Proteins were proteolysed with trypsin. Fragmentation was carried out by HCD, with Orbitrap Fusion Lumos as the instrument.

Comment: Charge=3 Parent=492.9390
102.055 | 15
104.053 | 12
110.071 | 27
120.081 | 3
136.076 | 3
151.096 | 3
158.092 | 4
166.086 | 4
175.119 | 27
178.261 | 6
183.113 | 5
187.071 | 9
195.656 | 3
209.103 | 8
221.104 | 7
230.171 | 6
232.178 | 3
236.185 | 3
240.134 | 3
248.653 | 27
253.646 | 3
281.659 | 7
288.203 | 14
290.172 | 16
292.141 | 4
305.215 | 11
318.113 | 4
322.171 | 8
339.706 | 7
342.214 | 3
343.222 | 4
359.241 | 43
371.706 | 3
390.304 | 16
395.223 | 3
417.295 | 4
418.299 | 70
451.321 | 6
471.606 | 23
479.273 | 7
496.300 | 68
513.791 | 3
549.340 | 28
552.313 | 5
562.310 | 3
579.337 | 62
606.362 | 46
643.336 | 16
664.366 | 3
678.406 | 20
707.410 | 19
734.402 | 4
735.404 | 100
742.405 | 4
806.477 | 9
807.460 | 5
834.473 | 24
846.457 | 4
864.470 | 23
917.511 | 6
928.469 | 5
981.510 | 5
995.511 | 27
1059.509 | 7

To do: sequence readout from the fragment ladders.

Precursor (3+) at m/z 492.9390: neutral mass 1475.795 Da.

y-ion ladder, read starting at the C-terminus, from H2O plus a proton (19.018):
y1 175.119: +156.101 = R
y2 288.203: +113.084 = L/I
y3 359.241: +71.038 = A
y4 496.300: +137.059 = H
y5 643.336: +147.036 = M(+15.99)
y6 742.405: +99.069 = V
y 928.469: +186.064 = perhaps W, or A + D, or E + G (order unknown)
y 1059.509: +131.040 = M
Intact peptide (MH+) less the final y ion: 417.29 = L/I with the terminal +304.21

Take a proton (1.007) as the start and read the b series from the N-terminus:
b1 418.299: +417.292 = L/I with the terminal +304.21
b2 549.340: +131.041 = M
b3 606.362: +57.022 = G
b4 735.404: +129.042 = E
b5 834.473: +99.069 = V
b6 981.510: +147.037 = M(+15.99)

(tmtpro)-IMGEVM(ox)HALR is the matched peptide, and its calculated mass is 1475.791 Da. The ladders do not distinguish L from I.

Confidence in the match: confident
Ions assigned: 175.119 y(1) +R; 288.203 y(2) +L; 359.241 y(3) +A; 496.300 y(4) +H; 248.653 y(4)^2+; 643.336 y(5) +M(ox); 322.171 y(5)^2+; 742.405 y(6) +V; 371.706 y(6)^2+; 928.469 y(8) +GE; 1059.509 y(9) +M; 418.299 b(1) +(tmtpro)-I; 549.340 b(2) +M; 606.362 b(3) +G; 735.404 b(4) +E; 834.473 b(5) +V; 981.510 b(6) +M(ox); 158.092 y(1)-17; 342.214 y(3)-17; 479.273 y(4)-17; 579.337 y(5)-64; 290.172 y(5)-64^2+; 678.406 y(6)-64; 339.706 y(6)-64^2+; 864.470 y(8)-64; 995.511 y(9)-64; 917.511 b(6)-64; 390.304 a(1); 707.410 a(4); 806.477 a(5); 471.606 precursor-64^3+; 187.071 GE internal; 209.103 HA internal; 318.113 MGE internal; 102.055 imm E; 104.053 imm M; 110.071 imm H; 305.215 intact tag